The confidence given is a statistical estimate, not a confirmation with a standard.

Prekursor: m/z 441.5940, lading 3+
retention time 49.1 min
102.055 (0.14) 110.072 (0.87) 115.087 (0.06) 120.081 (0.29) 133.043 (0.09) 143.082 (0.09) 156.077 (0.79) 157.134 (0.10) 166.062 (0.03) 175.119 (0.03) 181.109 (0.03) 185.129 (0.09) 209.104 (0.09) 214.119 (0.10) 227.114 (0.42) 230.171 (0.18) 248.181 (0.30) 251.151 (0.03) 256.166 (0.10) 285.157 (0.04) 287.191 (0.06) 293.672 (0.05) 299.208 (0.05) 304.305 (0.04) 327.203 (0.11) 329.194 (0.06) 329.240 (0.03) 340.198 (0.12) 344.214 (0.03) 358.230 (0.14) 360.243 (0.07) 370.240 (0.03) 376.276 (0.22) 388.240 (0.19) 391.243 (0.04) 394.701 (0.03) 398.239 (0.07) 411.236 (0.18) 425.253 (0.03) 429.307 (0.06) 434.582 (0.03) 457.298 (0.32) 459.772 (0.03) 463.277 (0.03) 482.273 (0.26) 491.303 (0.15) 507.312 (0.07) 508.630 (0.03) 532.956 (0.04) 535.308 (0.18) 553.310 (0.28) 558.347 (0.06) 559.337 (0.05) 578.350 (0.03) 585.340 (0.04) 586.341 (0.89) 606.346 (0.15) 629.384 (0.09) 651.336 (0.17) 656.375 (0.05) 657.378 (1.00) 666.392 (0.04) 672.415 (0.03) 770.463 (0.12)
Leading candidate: (tmt)-GAVEALAAALAH (confidence 99%)
Molecular formula: C56[13C]4H100N15[15N]O17
Bonds covered: 11 of 11
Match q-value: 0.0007
Peak identities:
102.055 (0.14) [Imm-E] 110.072 (0.87) [Imm-H] 115.087 (0.06) [int(AA-CO)] 120.081 (0.29) [none] 133.043 (0.09) [none] 143.082 (0.09) [int(AA)] 156.077 (0.79) [y1] 157.134 (0.10) [int(AL-CO)] 166.062 (0.03) [none] 175.119 (0.03) [none] 181.109 (0.03) [none] 185.129 (0.09) [int(AL)] 209.104 (0.09) [y2-H2O] 214.119 (0.10) [int(AAA)] 227.114 (0.42) [y2] 230.171 (0.18) [tag ion] 248.181 (0.30) [none] 251.151 (0.03) [none] 256.166 (0.10) [int(ALA)] 285.157 (0.04) [none] 287.191 (0.06) [b1] 293.672 (0.05) [none] 299.208 (0.05) [none] 304.305 (0.04) [none] 327.203 (0.11) [int(ALAA)] 329.194 (0.06) [none] 329.240 (0.03) [none] 340.198 (0.12) [y3] 344.214 (0.03) [none] 358.230 (0.14) [b2] 360.243 (0.07) [none] 370.240 (0.03) [none] 376.276 (0.22) [none] 388.240 (0.19) [none] 391.243 (0.04) [none] 394.701 (0.03) [none] 398.239 (0.07) [none] 411.236 (0.18) [y4] 425.253 (0.03) [none] 429.307 (0.06) [a3] 434.582 (0.03) [none] 457.298 (0.32) [b3] 459.772 (0.03) [none] 463.277 (0.03) [none] 482.273 (0.26) [y5] 491.303 (0.15) [none] 507.312 (0.07) [none] 508.630 (0.03) [none] 532.956 (0.04) [none] 535.308 (0.18) [none] 553.310 (0.28) [y6] 558.347 (0.06) [a4] 559.337 (0.05) [none] 578.350 (0.03) [none] 585.340 (0.04) [none] 586.341 (0.89) [b4] 606.346 (0.15) [none] 629.384 (0.09) [a5] 651.336 (0.17) [none] 656.375 (0.05) [none] 657.378 (1.00) [b5] 666.392 (0.04) [y7] 672.415 (0.03) [none] 770.463 (0.12) [b6]

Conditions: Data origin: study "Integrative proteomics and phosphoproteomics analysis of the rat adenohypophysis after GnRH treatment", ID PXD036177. This one is from Rattus norvegicus. Proteins were subjected to digestion with trypsin. Fragmentation by HCD; spectra measured on Q Exactive HF.